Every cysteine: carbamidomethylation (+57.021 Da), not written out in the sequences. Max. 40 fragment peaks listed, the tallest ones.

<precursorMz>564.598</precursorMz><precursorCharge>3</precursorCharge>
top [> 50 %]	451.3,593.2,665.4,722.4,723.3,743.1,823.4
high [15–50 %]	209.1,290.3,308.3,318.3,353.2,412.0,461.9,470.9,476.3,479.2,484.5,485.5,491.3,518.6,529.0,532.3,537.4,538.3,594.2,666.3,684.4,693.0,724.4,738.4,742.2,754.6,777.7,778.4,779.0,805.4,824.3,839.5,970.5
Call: HAVGNNEFGTVDHER(+10.01) 0.99
PTMs: a heavy SILAC label on R15; Calculated monoisotopic mass: 1690.7687 Da; Matched intensity: 49%; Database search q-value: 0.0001; Source protein: [Pyruvate dehydrogenase [acetyl-transferring]]-phosphatase 1, mitochondrial (PDP1, Q9P0J1); Protein positions: 485-499; Stretches of unproven order: H1-A2, G4-N5, G9-T10, V11-D12, H13-E14
Fragment matches:
209.1 b2
308.3 b3
451.3 y3
479.2 b5
593.2 b6
665.4 y5
666.3 y5 iso1
693.0 y12 2+
722.4 b7
723.3 b7 iso1
742.2 y13 2+
754.6 b14 2+
805.4 y7-H2O
823.4 y7
824.3 y7 iso1
970.5 y8

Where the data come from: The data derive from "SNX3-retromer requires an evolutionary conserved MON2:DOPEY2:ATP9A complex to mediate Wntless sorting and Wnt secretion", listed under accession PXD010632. Taxonomy: Homo sapiens. Sample details: strain: RPE-1; material: cell lysate; extract: GFP nanotrap immunoprecipitation; silac channels: GFP (light), GFP-SNX3 (medium), GFP-SNX12 (heavy). The enzyme used for digestion was trypsin. Which instrument and fragmentation? LTQ Orbitrap Velos and CID. Fragment tolerance: 0.5 m/z.